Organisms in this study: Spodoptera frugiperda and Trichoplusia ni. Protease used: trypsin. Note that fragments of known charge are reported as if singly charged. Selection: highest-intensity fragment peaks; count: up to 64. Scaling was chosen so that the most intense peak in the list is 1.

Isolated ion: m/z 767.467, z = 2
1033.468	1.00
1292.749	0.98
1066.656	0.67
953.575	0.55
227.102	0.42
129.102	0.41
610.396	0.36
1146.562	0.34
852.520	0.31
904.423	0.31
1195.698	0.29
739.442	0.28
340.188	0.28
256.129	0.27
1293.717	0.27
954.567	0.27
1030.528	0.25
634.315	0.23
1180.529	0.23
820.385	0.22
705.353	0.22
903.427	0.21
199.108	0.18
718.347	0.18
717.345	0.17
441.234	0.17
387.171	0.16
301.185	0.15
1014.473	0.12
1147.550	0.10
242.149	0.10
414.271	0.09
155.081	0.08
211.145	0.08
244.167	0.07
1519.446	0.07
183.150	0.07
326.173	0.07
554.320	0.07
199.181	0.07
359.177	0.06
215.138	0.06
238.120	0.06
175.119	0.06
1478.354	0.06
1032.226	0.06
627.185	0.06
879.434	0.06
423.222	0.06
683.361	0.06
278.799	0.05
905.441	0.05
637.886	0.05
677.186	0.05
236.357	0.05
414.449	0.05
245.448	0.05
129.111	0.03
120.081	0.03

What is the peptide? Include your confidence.
KLPEITIEPVIGPK - 99%

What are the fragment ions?
y1-H2O = 129.102, y2 = 244.167, y3 = 301.185, int. EPV = 326.173, int. LPE = 340.188, y4 = 414.271, int. PEIT = 441.234, int. PEITI = 554.320, y6 = 610.396, int. PEITIE = 683.361, y7 = 739.442, y8 = 852.520, y9 = 953.575, y10 = 1066.656, y11 = 1195.698, y12 = 1292.749

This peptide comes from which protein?
Trimethylguanosine synthase (LOC113497567, A0A7E5VXW6, Trichoplusia ni), residues 405 to 418.

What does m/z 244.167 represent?
The ion y2 accounts for m/z 244.167: the last 2 residues (PK), charge 1+.